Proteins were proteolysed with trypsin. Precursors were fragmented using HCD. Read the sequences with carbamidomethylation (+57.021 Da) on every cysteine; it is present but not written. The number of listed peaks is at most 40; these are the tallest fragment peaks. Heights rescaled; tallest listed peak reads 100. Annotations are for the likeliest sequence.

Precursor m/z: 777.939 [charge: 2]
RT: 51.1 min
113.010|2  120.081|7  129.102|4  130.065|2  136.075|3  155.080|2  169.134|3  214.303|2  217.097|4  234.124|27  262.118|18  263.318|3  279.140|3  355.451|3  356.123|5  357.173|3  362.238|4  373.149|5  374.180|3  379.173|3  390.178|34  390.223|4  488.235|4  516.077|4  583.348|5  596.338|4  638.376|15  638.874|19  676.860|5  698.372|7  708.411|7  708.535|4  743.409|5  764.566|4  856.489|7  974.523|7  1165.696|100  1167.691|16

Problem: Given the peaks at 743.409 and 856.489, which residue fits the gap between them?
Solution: gap=113.080; residue=leucine or isoleucine (L/I); residue mass=113.084

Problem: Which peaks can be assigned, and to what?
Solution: {"362.24": "y3 +SKK", "596.34": "y5 +SF", "743.41": "y6 +F", "856.49": "y7 +I", "1165.70": "y10 +PVI", "583.35": "y10^2", "262.12": "b2 +NF", "390.18": "b3 +Q", "129.10": "y1-18", "638.38": "y11-18^2", "638.87": "y11-17^2", "373.15": "b3-17", "234.12": "a2", "120.08": "imm. F"}

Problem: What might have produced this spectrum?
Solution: NFQPVIIFSFSKK (confidence 99%)

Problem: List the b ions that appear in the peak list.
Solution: b2 and b3.

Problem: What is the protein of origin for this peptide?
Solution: Exosome RNA helicase MTR4 (MTREX, P42285), residues 385 to 397.